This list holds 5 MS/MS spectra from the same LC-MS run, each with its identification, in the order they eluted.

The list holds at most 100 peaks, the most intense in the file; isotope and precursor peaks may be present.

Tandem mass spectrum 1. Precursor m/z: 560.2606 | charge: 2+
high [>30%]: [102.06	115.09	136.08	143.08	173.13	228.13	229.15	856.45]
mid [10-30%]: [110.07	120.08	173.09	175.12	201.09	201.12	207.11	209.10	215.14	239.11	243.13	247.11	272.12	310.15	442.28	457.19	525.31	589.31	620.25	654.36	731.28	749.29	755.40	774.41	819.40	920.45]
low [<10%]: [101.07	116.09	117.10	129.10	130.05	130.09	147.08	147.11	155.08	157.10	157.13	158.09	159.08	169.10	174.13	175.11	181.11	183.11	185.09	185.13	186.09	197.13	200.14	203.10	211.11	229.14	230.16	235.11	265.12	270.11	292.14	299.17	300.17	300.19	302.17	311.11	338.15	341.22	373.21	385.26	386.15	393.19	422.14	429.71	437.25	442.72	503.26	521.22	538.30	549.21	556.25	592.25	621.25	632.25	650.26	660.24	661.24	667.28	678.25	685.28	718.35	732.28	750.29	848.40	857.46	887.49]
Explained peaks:
229.15 → y2
300.19 → y3
437.25 → y4
538.30 → y5
848.40 → y7
143.08 → b2
272.12 → b3
115.09 → a2
292.14 → int(THA-H2O)
310.15 → int(THA)
386.15 → int(M(ox)TH)
457.19 → int(M(ox)THA)
549.21 → int(YM(ox)TH)
102.06 → imm E
110.07 → imm H
136.08 → imm Y
116.09 → a2 13C
230.16 → y2 13C
Likeliest peptide: AAEYM(ox)THAPL (0.99)
PTMs: oxidation on M5 | Formula: C49H74N12O16S | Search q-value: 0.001 | Observed mass: 1118.507 Da

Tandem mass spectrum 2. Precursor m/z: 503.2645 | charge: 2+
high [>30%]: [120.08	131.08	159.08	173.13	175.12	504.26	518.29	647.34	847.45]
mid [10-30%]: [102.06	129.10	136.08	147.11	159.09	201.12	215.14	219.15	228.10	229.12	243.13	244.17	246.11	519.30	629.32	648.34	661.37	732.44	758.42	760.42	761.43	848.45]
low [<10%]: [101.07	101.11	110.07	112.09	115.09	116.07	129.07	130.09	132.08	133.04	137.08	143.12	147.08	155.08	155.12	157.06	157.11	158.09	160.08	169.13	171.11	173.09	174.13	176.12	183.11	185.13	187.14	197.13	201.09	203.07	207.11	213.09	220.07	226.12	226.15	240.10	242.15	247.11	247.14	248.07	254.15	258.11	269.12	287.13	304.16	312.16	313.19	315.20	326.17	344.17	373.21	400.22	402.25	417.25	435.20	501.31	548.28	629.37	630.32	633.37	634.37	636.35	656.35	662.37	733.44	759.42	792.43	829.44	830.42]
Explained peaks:
175.12 → y1
304.16 → y2
417.25 → y3
518.29 → y4
647.34 → y5
760.42 → y6
847.45 → y7
159.08 → b2
246.11 → b3
157.11 → y1-H2O
158.09 → y1-NH3
287.13 → y2-NH3
400.22 → y3-NH3
629.32 → y5-H2O
829.44 → y7-H2O
830.42 → y7-NH3
228.10 → b3-H2O
131.08 → a2
173.13 → int(SL-CO)
183.11 → int(SL-H2O)
187.14 → int(TL-CO)
197.13 → int(TL-H2O)
201.12 → int(SL)
215.14 → int(TL)
243.13 → int(LE)
102.06 → imm E
112.09 → imm R-NH3
132.08 → a2 13C
160.08 → b2 13C
174.13 → int(SL-CO) 13C
176.12 → y1 13C
247.11 → b3 13C
519.30 → y4 13C
648.34 → y5 13C
761.43 → y6 13C
848.45 → y7 13C
Likeliest peptide: SASLETLER (0.99)
PTMs: none | Formula: C41H72N12O17 | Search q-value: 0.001 | Observed mass: 1004.514 Da

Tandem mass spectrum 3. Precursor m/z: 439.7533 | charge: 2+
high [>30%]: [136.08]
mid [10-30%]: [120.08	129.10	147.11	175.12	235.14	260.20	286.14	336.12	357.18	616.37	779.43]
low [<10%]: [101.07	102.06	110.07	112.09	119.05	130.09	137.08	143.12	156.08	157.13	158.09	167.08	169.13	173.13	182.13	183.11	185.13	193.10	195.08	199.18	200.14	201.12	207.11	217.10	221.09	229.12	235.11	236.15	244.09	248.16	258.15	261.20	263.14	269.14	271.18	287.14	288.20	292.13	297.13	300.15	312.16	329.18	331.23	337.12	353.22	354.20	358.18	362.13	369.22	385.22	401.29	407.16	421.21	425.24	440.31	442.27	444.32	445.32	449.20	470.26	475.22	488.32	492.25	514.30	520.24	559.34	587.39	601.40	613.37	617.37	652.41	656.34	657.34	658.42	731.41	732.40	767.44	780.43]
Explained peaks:
147.11 → y1
260.20 → y2
331.23 → y3
444.32 → y4
559.34 → y5
616.37 → y6
779.43 → y7
263.14 → b2
129.10 → y1-H2O
130.09 → y1-NH3
235.14 → a2
157.13 → int(LA-CO)
185.13 → int(LA)
193.10 → int(YG-CO)
201.12 → int(DL-CO)
221.09 → int(YG)
229.12 → int(DL)
286.14 → int(GDL)
300.15 → int(DLA)
336.12 → int(YGD)
357.18 → int(GDLA)
449.20 → int(YGDL)
136.08 → imm Y
137.08 → imm Y 13C
236.15 → a2 13C
261.20 → y2 13C
287.14 → int(GDL) 13C
337.12 → int(YGD) 13C
358.18 → int(GDLA) 13C
445.32 → y4 13C
617.37 → y6 13C
780.43 → y7 13C
Likeliest peptide: VYGDLALK (0.99)
PTMs: none | Formula: C41H67N9O12 | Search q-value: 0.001 | Observed mass: 877.492 Da

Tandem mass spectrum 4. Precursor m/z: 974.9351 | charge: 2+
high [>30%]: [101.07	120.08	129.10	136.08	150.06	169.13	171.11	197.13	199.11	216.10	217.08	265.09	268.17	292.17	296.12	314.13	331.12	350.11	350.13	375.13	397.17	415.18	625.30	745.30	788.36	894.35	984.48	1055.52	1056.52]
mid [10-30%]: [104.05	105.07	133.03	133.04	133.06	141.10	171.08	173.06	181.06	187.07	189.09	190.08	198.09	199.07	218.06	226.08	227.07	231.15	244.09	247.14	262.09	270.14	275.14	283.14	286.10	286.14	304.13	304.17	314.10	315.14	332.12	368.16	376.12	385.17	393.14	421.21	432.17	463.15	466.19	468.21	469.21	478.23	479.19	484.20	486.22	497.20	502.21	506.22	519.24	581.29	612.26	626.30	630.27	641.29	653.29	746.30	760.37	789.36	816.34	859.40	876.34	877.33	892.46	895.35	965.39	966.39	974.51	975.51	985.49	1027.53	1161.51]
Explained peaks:
150.06 → y1
265.09 → y2
393.14 → y3
894.35 → y8
965.39 → y9
1161.51 → y11
292.17 → b2
421.21 → b3
478.23 → b4
641.29 → b5
788.36 → b6
984.48 → b8
1055.52 → b9
375.13 → y3-H2O
376.12 → y3-NH3
463.15 → y4-NH3
876.34 → y8-H2O
877.33 → y8-NH3
275.14 → b2-NH3
760.37 → a6
1027.53 → a9
268.17 → int(PVA)
270.14 → int(APT)
296.12 → int(PTD-H2O)
314.13 → int(PTD)
331.12 → int(SQD)
332.12 → int(EGY-H2O)
350.13 → int(EGY)
368.16 → int(GYF)
385.17 → int(APTD)
415.18 → int(PTDT)
432.17 → int(DTSQ)
497.20 → int(EGYF)
502.21 → int(PTDTS)
581.29 → int(PVAPTD)
630.27 → int(PTDTSQ)
101.07 → imm Q
104.05 → imm M
120.08 → imm F
136.08 → imm Y
315.14 → int(PTD) 13C
789.36 → b6 13C
895.35 → y8 13C
966.39 → y9 13C
985.49 → b8 13C
1056.52 → b9 13C
Likeliest peptide: YKEGYFPVAPTDTSQDM (0.99)
PTMs: none | Formula: C87H125N19O30S | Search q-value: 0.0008 | Observed mass: 1947.856 Da

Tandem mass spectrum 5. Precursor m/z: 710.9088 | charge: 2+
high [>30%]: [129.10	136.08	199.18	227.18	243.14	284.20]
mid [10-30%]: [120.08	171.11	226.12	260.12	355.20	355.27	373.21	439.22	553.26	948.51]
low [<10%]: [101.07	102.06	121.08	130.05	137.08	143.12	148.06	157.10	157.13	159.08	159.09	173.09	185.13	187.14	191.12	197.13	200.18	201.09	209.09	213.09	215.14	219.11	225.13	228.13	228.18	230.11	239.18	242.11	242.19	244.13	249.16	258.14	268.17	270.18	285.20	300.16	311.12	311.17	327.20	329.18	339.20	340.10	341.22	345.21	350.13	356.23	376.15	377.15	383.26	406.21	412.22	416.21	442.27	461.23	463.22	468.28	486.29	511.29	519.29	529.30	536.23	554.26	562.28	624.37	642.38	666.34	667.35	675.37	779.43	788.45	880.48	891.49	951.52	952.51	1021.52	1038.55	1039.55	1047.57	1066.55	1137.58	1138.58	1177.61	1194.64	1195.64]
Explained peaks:
148.06 → y1
311.12 → y2
439.22 → y3
553.26 → y4
666.34 → y5
779.43 → y6
880.48 → y7
951.52 → y8
1038.55 → y9
1194.64 → y11
227.18 → b2
284.20 → b3
383.26 → b4
642.38 → b7
130.05 → y1-H2O
536.23 → y4-NH3
1021.52 → y9-NH3
1177.61 → y11-NH3
624.37 → b7-H2O
199.18 → a2
355.27 → a4
226.12 → int(GVS-H2O)
242.11 → int(SAT-H2O)
244.13 → int(GVS)
258.14 → int(VSA)
260.12 → int(SAT)
270.18 → int(LGV)
341.22 → int(LIN)
356.23 → int(INK)
373.21 → int(SATL)
406.21 → int(NKY)
442.27 → int(TLIN)
519.29 → int(INKY)
102.06 → imm E
136.08 → imm Y
137.08 → imm Y 13C
200.18 → a2 13C
228.18 → b2 13C
285.20 → b3 13C
554.26 → y4 13C
667.35 → y5 13C
952.51 → y8 13C
1039.55 → y9 13C
1195.64 → y11 13C
Likeliest peptide: LLGVSATLINKYE (0.99)
PTMs: none | Formula: C65H109N15O20 | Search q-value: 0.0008 | Observed mass: 1419.803 Da

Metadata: This one is from Synechococcus elongatus PCC 7942 = FACHB-805. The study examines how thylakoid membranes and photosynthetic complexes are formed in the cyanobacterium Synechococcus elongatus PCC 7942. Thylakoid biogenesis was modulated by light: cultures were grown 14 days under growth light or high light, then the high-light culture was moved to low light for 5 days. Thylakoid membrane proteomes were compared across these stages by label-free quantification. Experimental condition: strain: PCC 7942; material: isolated thylakoid membranes; genotype: wild type; medium: BG11; treatment: growth light (40 µmol photons m-2 s-1); time: 14 days. Protease: trypsin. The measurements were made on Q Exactive.